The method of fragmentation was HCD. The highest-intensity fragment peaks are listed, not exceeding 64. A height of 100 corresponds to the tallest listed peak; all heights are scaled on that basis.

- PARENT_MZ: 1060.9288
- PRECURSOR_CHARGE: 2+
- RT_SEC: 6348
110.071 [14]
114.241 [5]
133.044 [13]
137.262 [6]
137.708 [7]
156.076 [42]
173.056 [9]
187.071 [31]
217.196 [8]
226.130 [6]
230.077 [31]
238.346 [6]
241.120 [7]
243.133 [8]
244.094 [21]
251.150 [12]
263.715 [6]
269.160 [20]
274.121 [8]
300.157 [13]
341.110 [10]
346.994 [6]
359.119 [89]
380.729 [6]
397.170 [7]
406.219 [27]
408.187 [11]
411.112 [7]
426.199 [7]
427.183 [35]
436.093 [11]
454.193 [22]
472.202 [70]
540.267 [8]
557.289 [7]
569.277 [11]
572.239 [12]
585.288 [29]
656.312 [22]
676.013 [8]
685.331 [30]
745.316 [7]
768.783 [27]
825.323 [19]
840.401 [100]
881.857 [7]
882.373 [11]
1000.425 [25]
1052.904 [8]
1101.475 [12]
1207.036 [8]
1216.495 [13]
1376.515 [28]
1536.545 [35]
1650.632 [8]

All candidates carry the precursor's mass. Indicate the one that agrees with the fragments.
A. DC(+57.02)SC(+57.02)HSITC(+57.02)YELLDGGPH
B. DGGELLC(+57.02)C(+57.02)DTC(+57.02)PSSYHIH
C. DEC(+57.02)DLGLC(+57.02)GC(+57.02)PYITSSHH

It is B, DGGELLC(+57.02)C(+57.02)DTC(+57.02)PSSYHIH.

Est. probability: 0.99
Matched peaks: 110.071 [imm(H)], 133.044 [imm(C(cam))], 156.076 [y1], 173.056 [b2], 187.071 [internal GE], 230.077 [b3], 243.133 [internal EL], 244.094 [internal GGE], 251.150 [y2-18], 269.160 [y2], 274.121 [internal LC(+57.02)], 300.157 [internal GEL], 341.110 [b4-18], 359.119 [b4], 406.219 [y3], 436.093 [internal C(+57.02)C(+57.02)D], 454.193 [b5-18], 472.202 [b5], 557.289 [a6], 569.277 [y4], 585.288 [b6], 656.312 [y5], 685.331 [internal PSSYHI], 745.316 [b7], 768.783 [y12^2], 825.323 [y13^2], 840.401 [y7], 881.857 [y14^2], 1000.425 [y8], 1101.475 [y9], 1216.495 [y10], 1376.515 [y11], 1536.545 [y12]